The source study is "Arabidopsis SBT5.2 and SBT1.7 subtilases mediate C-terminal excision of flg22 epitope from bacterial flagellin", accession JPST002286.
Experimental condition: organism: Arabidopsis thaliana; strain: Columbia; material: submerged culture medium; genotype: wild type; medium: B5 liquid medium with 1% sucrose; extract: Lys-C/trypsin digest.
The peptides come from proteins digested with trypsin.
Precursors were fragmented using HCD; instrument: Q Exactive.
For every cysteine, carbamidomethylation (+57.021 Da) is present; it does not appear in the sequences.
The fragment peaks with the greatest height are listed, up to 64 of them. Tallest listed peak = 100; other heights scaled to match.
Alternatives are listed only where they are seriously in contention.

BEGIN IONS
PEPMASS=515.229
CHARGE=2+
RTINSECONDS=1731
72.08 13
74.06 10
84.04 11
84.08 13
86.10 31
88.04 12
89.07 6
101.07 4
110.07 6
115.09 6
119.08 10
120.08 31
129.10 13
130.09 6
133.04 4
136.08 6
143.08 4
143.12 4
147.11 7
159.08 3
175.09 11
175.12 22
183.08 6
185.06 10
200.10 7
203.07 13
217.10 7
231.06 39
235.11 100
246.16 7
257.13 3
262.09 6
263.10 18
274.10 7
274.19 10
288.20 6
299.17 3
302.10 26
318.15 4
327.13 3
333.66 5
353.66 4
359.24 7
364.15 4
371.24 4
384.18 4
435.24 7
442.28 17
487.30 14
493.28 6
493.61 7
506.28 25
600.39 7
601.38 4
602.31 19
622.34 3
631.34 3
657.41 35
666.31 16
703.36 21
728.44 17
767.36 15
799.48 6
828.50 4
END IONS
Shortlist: {"DFTCAM(+15.99)IR": "very high, 99%"}
Mods: oxidation on M6
Formula: C42H68N12O14S2
Ions assigned:
175.12  y1
288.20  y2
435.24  y3
506.28  y4
666.31  y5
333.66  y5²⁺
767.36  y6
384.18  y6²⁺
263.10  b2
364.15  b3
371.24  y3-CH4SO
442.28  y4-CH4SO
602.31  y5-CH4SO
703.36  y6-CH4SO
88.04  a1
235.11  a2
74.06  immonium T
86.10  immonium L/I
120.08  immonium F
133.04  immonium C(cam)